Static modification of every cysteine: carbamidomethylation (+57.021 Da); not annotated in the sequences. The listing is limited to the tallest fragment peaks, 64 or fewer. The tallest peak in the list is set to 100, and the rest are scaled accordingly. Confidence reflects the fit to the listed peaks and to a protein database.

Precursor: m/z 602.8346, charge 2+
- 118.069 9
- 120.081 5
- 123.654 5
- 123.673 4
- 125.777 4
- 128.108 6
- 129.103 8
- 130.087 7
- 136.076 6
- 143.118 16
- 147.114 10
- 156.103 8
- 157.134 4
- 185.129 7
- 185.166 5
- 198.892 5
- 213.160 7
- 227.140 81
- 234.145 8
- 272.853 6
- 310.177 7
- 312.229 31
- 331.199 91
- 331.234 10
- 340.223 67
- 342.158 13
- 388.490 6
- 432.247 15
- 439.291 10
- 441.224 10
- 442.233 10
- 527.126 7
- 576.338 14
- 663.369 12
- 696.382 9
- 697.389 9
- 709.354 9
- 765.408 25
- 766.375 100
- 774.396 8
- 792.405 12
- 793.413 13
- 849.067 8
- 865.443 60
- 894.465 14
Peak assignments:
y1	147.114
y2	234.145
y3	331.199
y4	432.247
y7	709.354
y8	766.375
y9	865.443
b1	156.103
b2	227.140
b3	340.223
b4	439.291
y1-H2O	129.103
y1-NH3	130.087
a1	128.108
a3	312.229
internal-AI-CO	157.134
internal-AI	185.129
internal-IV-CO	185.166
internal-IV	213.160
imm. Y	136.076
Plausible peptides:
* [+42.0106]-LAIVGGGYTPSK (0.99)
Elemental formula: C55H89N13O17; Theoretical neutral mass: 1203.6499 Da; Share of listed intensity explained: 69%; Backbone bonds with an ion: 9 of 11; Protein: Dehydrogenase/reductase SDR family member 9 (DHRS9, Q9BPW9); Species: Homo sapiens; Residues whose order the peaks leave open: G6-Y8

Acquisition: Source organism: Homo sapiens. The proteins had been digested by trypsin. Fragmentation = HCD.